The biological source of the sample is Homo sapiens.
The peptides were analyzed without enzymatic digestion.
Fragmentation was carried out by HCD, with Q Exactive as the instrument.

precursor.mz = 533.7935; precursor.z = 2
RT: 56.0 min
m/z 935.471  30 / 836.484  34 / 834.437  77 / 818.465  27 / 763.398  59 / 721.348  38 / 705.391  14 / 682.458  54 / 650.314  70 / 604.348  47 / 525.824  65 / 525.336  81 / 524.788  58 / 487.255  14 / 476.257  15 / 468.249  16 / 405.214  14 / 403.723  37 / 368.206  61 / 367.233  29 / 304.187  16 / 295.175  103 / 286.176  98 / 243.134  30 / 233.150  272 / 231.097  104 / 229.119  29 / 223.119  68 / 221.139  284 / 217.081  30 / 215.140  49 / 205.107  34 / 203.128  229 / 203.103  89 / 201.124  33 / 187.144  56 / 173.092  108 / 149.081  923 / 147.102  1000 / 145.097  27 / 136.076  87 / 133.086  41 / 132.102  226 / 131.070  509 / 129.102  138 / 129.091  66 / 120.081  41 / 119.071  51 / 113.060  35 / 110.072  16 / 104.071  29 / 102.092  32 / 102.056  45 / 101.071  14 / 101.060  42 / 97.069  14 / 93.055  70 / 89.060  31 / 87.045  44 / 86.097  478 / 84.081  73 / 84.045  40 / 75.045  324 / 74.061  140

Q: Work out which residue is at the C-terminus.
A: Leucine or isoleucine (L/I).

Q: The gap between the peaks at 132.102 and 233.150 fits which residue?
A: The interval measures 101.048 and matches threonine (T), residue mass 101.048.

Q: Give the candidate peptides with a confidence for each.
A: TEKQYIATI
Estimated probability: 0.99
Could also be: none in contention

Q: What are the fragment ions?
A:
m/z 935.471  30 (n/a) / 836.484  34 (y7) / 834.437  77 (b7) / 818.465  27 (n/a) / 763.398  59 (b6) / 721.348  38 (n/a) / 705.391  14 (n/a) / 682.458  54 (n/a) / 650.314  70 (b5) / 604.348  47 (n/a) / 525.824  65 (n/a) / 525.336  81 (n/a) / 524.788  58 (prec-H2O++) / 487.255  14 (b4) / 476.257  15 (n/a) / 468.249  16 (b8++) / 405.214  14 (internal-QYI) / 403.723  37 (n/a) / 368.206  61 (n/a) / 367.233  29 (n/a) / 304.187  16 (y3) / 295.175  103 (n/a) / 286.176  98 (y3-H2O) / 243.134  30 (n/a) / 233.150  272 (y2) / 231.097  104 (b2) / 229.119  29 (n/a) / 223.119  68 (n/a) / 221.139  284 (n/a) / 217.081  30 (n/a) / 215.140  49 (y2-H2O) / 205.107  34 (n/a) / 203.128  229 (n/a) / 203.103  89 (a2) / 201.124  33 (n/a) / 187.144  56 (n/a) / 173.092  108 (n/a) / 149.081  923 (n/a) / 147.102  1000 (n/a) / 145.097  27 (n/a) / 136.076  87 (imm Y) / 133.086  41 (n/a) / 132.102  226 (y1) / 131.070  509 (n/a) / 129.102  138 (n/a) / 129.091  66 (n/a) / 120.081  41 (n/a) / 119.071  51 (n/a) / 113.060  35 (n/a) / 110.072  16 (n/a) / 104.071  29 (n/a) / 102.092  32 (n/a) / 102.056  45 (imm E) / 101.071  14 (imm Q) / 101.060  42 (n/a) / 97.069  14 (n/a) / 93.055  70 (n/a) / 89.060  31 (n/a) / 87.045  44 (n/a) / 86.097  478 (imm L/I) / 84.081  73 (imm K-NH3) / 84.045  40 (imm E-H2O) / 75.045  324 (n/a) / 74.061  140 (a1)

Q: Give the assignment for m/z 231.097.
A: mz=231.097; ion=b2; description=the first 2 residues (TE), charge 1+